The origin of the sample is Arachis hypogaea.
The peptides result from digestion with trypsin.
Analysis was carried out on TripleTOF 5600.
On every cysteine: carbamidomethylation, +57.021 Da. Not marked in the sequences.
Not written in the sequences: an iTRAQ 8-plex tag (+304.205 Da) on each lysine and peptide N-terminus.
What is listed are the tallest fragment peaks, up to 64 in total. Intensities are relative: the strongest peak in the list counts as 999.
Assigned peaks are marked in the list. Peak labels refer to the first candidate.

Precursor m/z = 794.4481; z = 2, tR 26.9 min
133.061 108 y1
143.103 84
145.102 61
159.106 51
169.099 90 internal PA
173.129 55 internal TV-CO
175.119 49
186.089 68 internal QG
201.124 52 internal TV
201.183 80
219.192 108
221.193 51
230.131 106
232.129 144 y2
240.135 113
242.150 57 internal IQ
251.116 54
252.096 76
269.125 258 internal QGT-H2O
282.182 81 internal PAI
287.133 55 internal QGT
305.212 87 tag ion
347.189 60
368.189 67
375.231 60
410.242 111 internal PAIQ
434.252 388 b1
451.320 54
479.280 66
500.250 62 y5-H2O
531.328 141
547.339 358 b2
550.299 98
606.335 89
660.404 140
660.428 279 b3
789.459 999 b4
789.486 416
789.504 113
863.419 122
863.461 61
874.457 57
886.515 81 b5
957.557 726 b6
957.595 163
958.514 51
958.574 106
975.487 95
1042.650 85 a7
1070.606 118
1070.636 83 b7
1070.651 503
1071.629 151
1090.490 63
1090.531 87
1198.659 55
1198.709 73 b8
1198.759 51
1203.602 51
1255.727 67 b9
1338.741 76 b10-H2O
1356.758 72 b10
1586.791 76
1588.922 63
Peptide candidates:
  EILEPAIQGTVN - 99%
Elemental formula: C63[13C]7H118N17[15N]O23; Mass error: -0.4 ppm; Bonds covered: 11 of 11; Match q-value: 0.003; Cleavage: one end was not made by the enzyme